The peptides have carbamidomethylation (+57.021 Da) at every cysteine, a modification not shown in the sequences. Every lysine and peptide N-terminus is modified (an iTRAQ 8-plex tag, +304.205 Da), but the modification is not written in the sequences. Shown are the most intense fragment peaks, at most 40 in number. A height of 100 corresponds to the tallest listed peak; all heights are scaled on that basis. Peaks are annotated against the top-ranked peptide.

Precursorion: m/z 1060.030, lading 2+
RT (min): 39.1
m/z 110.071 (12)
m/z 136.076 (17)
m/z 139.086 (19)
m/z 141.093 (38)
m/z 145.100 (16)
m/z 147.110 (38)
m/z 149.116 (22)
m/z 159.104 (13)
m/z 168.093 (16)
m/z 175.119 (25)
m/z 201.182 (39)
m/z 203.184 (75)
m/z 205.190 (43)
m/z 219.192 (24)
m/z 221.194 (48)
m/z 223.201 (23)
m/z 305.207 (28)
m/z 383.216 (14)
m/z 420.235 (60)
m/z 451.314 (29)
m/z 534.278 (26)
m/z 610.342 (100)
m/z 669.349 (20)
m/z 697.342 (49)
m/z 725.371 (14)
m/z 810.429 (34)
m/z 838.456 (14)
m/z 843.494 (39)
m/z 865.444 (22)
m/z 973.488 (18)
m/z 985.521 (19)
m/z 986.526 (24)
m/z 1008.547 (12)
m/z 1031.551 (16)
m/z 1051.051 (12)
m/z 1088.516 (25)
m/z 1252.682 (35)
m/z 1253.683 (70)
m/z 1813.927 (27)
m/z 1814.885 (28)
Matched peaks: immonium Y at 136.076 | b(1)+ at 420.235 | y(1)+ at 451.314 | b(2)+ at 534.278 | a(3)+ at 669.349 | b(3)+ at 697.342 | b(4)+ at 810.429 | b(5)+ at 973.488 | y(6)+ at 1031.551 | b(6)+ at 1088.516
Potential peptides:
1. DNYIYDASYVCK (almost certain, 99%)
Chemical formula: C81[13C]14H143N21[15N]2O29S
Intensity explained: 24%
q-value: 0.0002
Source protein: Uncharacterized protein (C7M84_024342, A0A3R7QXX3)
Organism: Penaeus vannamei

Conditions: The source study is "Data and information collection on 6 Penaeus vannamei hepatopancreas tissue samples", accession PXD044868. The sample was obtained from Penaeus vannamei. Sample conditions: material: hepatopancreas; treatment: white spot syndrome virus infection; time: 12 h post infection. Enzymatic digestion was performed using trypsin. Mass spectrometer: Q Exactive HF.